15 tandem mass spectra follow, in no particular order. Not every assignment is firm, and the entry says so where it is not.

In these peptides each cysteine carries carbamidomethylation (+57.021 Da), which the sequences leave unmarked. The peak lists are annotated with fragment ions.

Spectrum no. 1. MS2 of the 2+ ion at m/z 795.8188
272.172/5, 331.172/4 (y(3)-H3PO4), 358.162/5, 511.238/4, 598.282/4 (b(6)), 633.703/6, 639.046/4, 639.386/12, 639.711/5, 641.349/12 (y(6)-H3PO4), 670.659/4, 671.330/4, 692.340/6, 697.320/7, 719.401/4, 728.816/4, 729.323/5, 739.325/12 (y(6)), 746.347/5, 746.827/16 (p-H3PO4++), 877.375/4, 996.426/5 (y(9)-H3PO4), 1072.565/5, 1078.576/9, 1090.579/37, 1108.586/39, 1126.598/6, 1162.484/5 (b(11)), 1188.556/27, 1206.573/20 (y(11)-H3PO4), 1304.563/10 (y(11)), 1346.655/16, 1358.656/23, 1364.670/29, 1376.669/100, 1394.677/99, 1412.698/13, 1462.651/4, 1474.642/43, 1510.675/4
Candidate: GNDPLTSS[Phospho]PGRSS[Phospho]R (tentative, 45%); GNDPLTSS[Phospho]PGRS[Phospho]SR (doubtful, 30%); GNDPLTS[Phospho]SPGRSS[Phospho]R (doubtful, 10%); GNDPLTS[Phospho]SPGRS[Phospho]SR (doubtful, 5%)
Positional isomers that this scan does not fully resolve.
Protein's organism: Homo sapiens

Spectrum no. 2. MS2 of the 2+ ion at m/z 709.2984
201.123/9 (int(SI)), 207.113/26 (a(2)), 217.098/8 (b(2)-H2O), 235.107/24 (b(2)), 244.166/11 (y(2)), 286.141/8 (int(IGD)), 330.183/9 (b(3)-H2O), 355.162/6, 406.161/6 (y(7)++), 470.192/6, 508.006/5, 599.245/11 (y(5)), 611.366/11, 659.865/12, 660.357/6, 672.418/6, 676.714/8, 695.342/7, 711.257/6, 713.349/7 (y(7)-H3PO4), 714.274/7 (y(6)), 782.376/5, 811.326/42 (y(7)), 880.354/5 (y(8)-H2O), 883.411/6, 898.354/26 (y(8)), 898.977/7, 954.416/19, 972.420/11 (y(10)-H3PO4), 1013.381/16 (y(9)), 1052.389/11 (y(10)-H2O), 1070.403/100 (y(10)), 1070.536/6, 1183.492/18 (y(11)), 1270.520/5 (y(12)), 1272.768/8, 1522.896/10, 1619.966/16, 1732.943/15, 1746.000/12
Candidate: FSIGDSPDSST[Phospho]PK (tentative, 60%); FSIGDSPDSS[Phospho]TPK (doubtful, 20%); FSIGDSPDS[Phospho]STPK (doubtful, 20%)
Positional isomers that this scan does not fully resolve.
Protein's organism: Homo sapiens

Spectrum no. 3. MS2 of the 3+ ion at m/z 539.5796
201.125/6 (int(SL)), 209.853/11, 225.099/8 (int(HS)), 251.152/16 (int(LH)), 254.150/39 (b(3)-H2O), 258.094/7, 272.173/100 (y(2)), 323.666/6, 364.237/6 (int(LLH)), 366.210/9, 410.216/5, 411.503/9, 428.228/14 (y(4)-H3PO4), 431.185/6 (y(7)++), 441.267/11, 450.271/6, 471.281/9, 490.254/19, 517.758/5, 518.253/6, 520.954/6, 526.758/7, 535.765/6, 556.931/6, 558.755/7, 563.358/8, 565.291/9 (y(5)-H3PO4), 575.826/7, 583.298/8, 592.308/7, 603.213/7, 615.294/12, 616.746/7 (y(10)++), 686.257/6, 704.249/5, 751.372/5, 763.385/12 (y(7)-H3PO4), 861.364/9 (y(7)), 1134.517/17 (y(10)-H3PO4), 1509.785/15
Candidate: ASLLHSM[Oxidation]PTHSS[Phospho]PR (leaning, 80%); ASLLHSM[Oxidation]PTHS[Phospho]SPR (doubtful, 5%); something else (doubtful, 15%)
Positional isomers that this scan does not fully resolve.
Protein's organism: Homo sapiens

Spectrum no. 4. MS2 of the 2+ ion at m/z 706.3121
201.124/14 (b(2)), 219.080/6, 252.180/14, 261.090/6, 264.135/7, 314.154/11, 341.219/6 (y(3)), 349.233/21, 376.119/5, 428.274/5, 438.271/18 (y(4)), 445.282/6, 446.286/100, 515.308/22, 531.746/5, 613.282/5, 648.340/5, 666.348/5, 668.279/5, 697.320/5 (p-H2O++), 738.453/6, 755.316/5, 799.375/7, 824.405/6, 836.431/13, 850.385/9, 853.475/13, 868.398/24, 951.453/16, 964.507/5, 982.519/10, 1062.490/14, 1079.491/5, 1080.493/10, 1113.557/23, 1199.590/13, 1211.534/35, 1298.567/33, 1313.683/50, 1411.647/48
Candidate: LSM[Oxidation]EDSKS[Phospho]PPPK (leaning, 75%); LSM[Oxidation]EDS[Phospho]KSPPPK (doubtful, 15%)
Positional isomers that this scan does not fully resolve.
Protein's organism: Homo sapiens

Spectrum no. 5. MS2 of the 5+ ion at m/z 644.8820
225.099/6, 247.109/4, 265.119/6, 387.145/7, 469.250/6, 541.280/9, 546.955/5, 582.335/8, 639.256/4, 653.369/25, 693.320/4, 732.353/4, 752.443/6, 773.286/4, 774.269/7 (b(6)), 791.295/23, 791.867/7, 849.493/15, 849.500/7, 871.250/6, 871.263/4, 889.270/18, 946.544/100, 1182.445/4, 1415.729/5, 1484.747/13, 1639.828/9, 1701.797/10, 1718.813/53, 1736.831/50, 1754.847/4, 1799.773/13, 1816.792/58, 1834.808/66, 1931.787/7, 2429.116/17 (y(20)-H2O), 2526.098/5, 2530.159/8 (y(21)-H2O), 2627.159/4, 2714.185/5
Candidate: EY[Phospho]VNSTSEESHDEDEIRPVQQQDLHR (doubtful, 20%); EYVNS[Phospho]TSEESHDEDEIRPVQQQDLHR (doubtful, 15%); EYVNSTS[Phospho]EESHDEDEIRPVQQQDLHR (doubtful, 10%); EYVNSTSEES[Phospho]HDEDEIRPVQQQDLHR (doubtful, 5%); something else (tentative, 50%)
Positional isomers that this scan does not fully resolve.

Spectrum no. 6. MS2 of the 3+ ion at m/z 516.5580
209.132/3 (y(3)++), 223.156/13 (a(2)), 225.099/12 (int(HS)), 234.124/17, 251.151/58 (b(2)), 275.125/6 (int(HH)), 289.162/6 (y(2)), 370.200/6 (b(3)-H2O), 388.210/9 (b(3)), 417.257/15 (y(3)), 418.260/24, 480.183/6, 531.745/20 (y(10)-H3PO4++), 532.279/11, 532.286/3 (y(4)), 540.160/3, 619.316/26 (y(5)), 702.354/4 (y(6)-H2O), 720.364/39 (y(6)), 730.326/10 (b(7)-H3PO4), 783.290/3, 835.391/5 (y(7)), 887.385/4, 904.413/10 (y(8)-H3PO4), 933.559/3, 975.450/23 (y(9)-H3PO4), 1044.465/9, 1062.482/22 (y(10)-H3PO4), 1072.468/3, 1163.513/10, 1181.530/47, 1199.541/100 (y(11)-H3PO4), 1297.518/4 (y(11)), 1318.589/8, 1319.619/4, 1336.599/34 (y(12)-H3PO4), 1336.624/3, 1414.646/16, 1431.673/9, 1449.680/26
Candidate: LHHSAS[Phospho]DTSDKNR (fairly confident, 90%); LHHS[Phospho]ASDTSDKNR (doubtful, 10%)
Positional isomers that this scan does not fully resolve.
Formula: C58H95N22O26P; Calculated mass: 1546.6525 Da; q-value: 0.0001; Protein's organism: Homo sapiens; Residues the ladder does not order: L1-H2, S4-S6, N12-R13

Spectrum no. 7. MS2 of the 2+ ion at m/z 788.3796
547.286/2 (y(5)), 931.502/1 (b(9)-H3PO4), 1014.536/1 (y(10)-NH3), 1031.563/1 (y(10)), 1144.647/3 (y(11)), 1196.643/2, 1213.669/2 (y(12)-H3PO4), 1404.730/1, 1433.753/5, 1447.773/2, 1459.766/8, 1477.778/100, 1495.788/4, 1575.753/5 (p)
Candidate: TYS[Phospho]LGSALRPSTSR (leaning, 65%); T[Phospho]YSLGSALRPSTSR (doubtful, 25%)
Positional isomers that this scan does not fully resolve.
Protein's organism: Homo sapiens

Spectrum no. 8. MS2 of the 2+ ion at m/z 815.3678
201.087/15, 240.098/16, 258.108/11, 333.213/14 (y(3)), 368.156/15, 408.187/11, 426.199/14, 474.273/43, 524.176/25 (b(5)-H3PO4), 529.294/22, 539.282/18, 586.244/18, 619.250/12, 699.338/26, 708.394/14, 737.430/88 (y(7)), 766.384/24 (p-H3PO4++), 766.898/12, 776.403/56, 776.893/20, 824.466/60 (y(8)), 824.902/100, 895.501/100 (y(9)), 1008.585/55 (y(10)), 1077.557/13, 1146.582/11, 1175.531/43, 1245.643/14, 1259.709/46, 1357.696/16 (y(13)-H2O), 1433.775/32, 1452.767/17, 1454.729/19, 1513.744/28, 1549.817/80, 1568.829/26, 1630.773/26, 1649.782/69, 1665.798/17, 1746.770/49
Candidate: S[Phospho]SS[Phospho]SLLASPGHISVK (doubtful, 25%); S[Phospho]S[Phospho]SSLLASPGHISVK (doubtful, 20%); SSS[Phospho]S[Phospho]LLASPGHISVK (doubtful, 15%); S[Phospho]SSS[Phospho]LLASPGHISVK (doubtful, 15%); something else (doubtful, 25%)
Positional isomers that this scan does not fully resolve.

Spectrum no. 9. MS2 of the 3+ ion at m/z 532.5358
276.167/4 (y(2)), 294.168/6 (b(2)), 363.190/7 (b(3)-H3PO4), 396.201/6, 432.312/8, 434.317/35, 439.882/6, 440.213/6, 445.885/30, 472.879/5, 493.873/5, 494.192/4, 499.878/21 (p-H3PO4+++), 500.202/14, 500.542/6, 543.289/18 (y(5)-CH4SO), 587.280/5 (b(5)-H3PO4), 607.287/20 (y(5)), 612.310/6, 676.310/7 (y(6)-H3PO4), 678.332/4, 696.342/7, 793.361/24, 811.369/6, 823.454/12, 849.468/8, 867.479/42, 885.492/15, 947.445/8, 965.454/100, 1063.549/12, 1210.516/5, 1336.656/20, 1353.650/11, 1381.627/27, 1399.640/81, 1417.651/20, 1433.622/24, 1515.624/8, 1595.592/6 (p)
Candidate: RHS[Phospho]HSHS[Phospho]PM[Oxidation]STR (tentative, 55%); RHSHS[Phospho]HS[Phospho]PM[Oxidation]STR (doubtful, 30%)
Positional isomers that this scan does not fully resolve.
Protein's organism: Homo sapiens

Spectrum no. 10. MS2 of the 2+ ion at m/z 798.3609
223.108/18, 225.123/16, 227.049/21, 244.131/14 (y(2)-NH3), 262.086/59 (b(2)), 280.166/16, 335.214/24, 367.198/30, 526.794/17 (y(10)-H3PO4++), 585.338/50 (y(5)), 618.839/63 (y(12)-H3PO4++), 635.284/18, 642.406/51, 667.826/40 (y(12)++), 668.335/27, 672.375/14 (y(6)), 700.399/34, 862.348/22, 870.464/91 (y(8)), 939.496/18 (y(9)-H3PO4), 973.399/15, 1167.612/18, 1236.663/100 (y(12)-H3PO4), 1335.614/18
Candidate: TCPSLS[Phospho]PTSPLNNK (fairly confident, 90%)
Formula: C63H107N18O26PS; Calculated mass: 1594.7062 Da; Protein's organism: Homo sapiens; Residues the ladder does not order: T1-C2, P3-S6, P7-T8, P10-K14

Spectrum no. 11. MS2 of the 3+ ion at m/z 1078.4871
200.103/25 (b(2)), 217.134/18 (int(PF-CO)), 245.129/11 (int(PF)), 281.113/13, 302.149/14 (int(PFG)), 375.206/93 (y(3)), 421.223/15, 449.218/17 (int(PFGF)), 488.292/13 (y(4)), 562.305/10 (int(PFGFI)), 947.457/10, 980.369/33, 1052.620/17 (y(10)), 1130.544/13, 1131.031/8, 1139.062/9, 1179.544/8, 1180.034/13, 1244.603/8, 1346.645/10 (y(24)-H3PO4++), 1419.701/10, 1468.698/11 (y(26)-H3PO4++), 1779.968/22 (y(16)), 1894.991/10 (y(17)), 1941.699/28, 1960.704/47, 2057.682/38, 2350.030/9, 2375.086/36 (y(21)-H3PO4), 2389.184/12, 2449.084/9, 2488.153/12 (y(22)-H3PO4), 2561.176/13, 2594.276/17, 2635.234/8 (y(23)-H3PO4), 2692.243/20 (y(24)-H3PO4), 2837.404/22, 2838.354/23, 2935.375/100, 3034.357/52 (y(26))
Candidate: AQPFGFIDS[Phospho]DT[Phospho]DAEEERIPATPVVIPMK (fairly confident, 90%)
Formula: C137H215N33O51P2S; Calculated mass: 3232.4441 Da; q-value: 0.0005; Protein's organism: Homo sapiens; Residues the ladder does not order: A1-Q2, P3-T11, A13-I18, P19-V24, P26-K28

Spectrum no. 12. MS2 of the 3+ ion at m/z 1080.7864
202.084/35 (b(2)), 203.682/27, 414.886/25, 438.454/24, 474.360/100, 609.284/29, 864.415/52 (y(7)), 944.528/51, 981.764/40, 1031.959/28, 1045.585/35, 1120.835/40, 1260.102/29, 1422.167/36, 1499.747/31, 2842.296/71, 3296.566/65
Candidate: NSPLDELEEGEIRS[Phospho]DS[Phospho]ETSKPQESFEK (doubtful, 10%); NSPLDELEEGEIRSDS[Phospho]ETS[Phospho]KPQESFEK (doubtful, 10%); NSPLDELEEGEIRS[Phospho]DSETS[Phospho]KPQESFEK (doubtful, 10%); NSPLDELEEGEIRS[Phospho]DSET[Phospho]SKPQESFEK (doubtful, 5%); something else (leaning, 65%)
Positional isomers that this scan does not fully resolve.

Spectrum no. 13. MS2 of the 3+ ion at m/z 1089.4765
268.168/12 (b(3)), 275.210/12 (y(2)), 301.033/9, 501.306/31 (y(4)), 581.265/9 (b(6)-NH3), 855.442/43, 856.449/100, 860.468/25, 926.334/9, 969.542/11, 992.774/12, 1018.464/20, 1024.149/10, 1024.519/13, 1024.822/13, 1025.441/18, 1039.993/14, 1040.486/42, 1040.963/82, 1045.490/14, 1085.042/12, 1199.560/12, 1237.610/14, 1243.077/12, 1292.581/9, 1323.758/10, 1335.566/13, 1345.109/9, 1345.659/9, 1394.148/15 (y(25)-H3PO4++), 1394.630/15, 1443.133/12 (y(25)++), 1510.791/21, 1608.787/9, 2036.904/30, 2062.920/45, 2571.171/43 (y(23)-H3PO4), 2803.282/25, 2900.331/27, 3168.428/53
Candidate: GPLNSESSNQSLCSVGSLS[Phospho]DKEVET[Phospho]PEKK (doubtful, 10%); GPLNSESSNQSLCS[Phospho]VGSLSDKEVET[Phospho]PEKK (doubtful, 10%); GPLNSESSNQSLCSVGS[Phospho]LSDKEVET[Phospho]PEKK (doubtful, 10%); GPLNSESS[Phospho]NQSLCSVGSLSDKEVET[Phospho]PEKK (doubtful, 5%); something else (leaning, 65%)
Positional isomers that this scan does not fully resolve.

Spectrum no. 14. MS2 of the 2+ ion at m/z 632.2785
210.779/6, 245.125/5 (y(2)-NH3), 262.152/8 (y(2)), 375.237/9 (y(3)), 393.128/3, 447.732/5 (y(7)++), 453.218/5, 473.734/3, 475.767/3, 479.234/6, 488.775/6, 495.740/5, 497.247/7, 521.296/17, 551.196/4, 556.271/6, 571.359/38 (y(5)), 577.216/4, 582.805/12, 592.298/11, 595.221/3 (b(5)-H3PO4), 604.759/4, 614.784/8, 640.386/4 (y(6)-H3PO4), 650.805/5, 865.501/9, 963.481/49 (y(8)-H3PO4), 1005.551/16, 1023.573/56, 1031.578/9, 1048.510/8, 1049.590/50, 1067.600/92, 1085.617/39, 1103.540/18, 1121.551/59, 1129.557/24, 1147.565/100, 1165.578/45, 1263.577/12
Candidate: TTS[Phospho]RS[Phospho]PVLSR (leaning, 70%); T[Phospho]TSRS[Phospho]PVLSR (doubtful, 20%); TT[Phospho]SRS[Phospho]PVLSR (doubtful, 5%)
Positional isomers that this scan does not fully resolve.
Protein's organism: Homo sapiens

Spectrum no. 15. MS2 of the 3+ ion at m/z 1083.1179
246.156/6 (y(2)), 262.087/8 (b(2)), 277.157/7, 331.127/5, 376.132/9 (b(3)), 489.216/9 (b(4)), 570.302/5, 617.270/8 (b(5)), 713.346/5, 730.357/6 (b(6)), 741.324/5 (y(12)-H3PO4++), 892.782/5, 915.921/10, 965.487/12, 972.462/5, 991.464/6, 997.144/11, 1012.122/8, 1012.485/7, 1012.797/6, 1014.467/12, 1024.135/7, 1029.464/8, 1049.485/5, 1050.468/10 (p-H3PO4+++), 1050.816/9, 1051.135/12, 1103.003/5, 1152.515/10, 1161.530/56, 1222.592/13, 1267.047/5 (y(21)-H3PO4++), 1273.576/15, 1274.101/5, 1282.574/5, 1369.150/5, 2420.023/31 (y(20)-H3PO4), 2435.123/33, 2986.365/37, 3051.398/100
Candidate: M[Oxidation]NNLQLPQHEAFNDEDEDRLS[Phospho]EIS[Phospho]AR (fairly confident, 90%)
Formula: C127H201N39O55P2S; Calculated mass: 3246.3326 Da; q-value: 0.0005; Protein's organism: Homo sapiens; Residues the ladder does not order: M1-N2, P7-S24, A25-R26

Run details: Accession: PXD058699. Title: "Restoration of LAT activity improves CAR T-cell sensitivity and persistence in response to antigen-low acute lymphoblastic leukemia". Taxonomy: Homo sapiens. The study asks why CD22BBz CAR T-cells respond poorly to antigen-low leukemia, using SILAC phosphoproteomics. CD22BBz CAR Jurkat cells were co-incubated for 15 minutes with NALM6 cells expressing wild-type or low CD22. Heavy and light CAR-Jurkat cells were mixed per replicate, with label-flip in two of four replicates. The sample was digested using trypsin. MS instrument: Q Exactive HF-X. Fragment m/z values are singly charged equivalents where a charge could be assigned, and as recorded otherwise.